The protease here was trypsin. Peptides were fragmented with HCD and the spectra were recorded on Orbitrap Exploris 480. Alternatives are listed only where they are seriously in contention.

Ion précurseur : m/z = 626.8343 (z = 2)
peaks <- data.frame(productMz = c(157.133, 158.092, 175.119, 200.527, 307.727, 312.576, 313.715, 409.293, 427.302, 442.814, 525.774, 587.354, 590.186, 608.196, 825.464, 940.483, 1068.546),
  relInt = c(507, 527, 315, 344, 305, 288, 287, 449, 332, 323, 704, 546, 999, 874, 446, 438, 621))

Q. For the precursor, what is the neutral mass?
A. (m/z − 1.00728) × 2 = 1251.654 Da.

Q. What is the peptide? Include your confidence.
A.
1. ALQDTHEILGR (99%)

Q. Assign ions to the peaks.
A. 175.119 = y1, 587.354 = y5, 825.464 = y7, 940.483 = y8, 1068.546 = y9, 158.092 = y1-NH3, 525.774 = y9-H2O++, 157.133 = a2

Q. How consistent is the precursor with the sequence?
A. The error is -2.5 ppm, given a calculated m/z of 626.8359.

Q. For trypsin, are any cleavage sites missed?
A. It has none.

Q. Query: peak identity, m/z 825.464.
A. Identity of m/z 825.464: y7 - the last 7 residues (THEILGR), charge 1+.